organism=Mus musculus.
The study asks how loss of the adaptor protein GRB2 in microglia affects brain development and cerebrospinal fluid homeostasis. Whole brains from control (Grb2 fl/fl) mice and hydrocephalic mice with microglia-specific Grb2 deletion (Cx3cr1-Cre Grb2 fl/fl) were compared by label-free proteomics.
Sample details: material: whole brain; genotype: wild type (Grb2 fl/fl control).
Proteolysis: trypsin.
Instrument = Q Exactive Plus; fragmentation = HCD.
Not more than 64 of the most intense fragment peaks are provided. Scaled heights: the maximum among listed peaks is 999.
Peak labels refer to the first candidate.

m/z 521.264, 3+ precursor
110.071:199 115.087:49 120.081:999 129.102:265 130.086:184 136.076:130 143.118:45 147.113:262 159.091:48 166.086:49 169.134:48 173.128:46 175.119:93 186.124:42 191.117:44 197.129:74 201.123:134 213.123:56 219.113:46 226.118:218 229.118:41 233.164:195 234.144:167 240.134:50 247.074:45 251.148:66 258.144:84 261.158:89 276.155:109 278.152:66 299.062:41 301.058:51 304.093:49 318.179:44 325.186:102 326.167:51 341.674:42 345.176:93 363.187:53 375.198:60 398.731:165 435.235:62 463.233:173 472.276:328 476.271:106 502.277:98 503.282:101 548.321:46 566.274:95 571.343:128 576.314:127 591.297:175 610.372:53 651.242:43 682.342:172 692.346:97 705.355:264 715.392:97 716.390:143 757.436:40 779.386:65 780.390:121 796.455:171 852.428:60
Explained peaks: 147.113: y1 +K, 234.144: y2 +S, 363.187: y3 +E, 476.271: y4 +L, 591.297: y5 +D, 692.346: y6 +T, 129.102: y1-18, 130.086: y1-17, 345.176: y3-18, 326.167: b3-18, 463.233: b4-18, 576.314: b5-18, 705.355: b6-18, 852.428: b7-18, 201.123: internal DL-28, 229.118: internal DL, 251.148: internal LH, 110.071: imm(H), 120.081: imm(F)
Rank 1: ETLHLEFTDLESK [confident]
Modified residues: none
Formula: C69H108N16O25
Cleavages seen: 6 of 12
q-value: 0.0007
Protein: Autophagy-related protein 2 homolog B (Atg2b, Q80XK6)
Position in protein: 777-789
Taxon: Mus musculus